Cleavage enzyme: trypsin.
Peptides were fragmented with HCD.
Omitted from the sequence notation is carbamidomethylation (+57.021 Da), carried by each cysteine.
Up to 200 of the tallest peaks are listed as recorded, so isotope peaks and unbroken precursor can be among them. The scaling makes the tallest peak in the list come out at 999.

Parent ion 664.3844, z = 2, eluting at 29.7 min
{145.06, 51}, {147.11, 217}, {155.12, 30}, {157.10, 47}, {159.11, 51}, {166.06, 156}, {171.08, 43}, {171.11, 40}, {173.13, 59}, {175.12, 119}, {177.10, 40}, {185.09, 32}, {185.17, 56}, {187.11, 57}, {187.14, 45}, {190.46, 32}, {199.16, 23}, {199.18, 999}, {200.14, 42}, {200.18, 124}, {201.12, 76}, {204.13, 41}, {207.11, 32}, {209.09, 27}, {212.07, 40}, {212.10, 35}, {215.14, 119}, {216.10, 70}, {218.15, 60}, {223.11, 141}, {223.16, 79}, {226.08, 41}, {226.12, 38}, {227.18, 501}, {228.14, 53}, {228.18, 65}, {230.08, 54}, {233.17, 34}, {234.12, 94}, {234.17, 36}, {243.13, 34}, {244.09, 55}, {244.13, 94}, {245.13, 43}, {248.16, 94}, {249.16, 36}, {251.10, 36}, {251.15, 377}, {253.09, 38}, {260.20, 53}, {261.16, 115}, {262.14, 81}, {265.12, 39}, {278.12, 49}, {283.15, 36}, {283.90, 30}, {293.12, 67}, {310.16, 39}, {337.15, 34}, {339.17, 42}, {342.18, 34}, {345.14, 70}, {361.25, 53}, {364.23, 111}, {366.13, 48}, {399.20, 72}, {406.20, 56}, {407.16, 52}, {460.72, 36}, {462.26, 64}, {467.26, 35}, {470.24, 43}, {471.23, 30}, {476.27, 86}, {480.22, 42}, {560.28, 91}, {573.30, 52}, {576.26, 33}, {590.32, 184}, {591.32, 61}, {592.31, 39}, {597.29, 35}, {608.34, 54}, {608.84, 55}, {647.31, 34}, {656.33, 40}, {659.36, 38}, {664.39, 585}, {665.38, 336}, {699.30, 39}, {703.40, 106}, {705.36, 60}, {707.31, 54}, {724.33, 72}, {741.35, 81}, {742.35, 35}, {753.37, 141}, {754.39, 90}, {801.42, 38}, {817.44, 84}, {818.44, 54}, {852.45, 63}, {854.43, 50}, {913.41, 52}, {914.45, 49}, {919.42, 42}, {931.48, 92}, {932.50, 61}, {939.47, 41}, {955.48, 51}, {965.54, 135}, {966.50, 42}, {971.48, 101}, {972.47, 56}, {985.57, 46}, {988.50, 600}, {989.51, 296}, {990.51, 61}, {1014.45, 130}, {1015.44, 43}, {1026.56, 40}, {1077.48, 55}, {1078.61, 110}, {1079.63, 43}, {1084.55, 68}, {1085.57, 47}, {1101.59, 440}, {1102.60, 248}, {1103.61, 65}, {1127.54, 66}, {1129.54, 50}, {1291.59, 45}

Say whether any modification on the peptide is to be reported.
Modifications to report: none.

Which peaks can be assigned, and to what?
199.18 a2+
988.50 y9+
664.39 precursor++
227.18 b2+
1101.59 y10+
989.51 y9+ 13C
1102.60 y10+ 13C
147.11 y1+
590.32 y5+
200.18 a2+ 13C
215.14 internal-IT
703.40 y6+
971.48 y9-NH3+
248.16 y2+
931.48 y8+
476.27 y4+
817.44 y7+
399.20 internal-IGNN
1084.55 y10-NH3+
1103.61 y10+ 13C2
228.18 b2+ 13C
990.51 y9+ 13C2
818.44 y7+ 13C
608.34 b6-NH3+
230.08 internal-ND
228.14 internal-NI
361.25 y3+
573.30 y5-NH3+
914.45 y8-NH3+
187.14 internal-IT-CO
200.14 internal-NI-CO
171.11 internal-IG
342.18 internal-NNI

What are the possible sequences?
LIIGNNINDITK
Reliability: 99%

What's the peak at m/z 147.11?
m/z 147.11 corresponds to y1+, i.e. the last residue (K), charge 1+.

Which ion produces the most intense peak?
m/z 199.18 corresponds to a2+, i.e. the first 2 residues (LI), charge 1+, minus CO.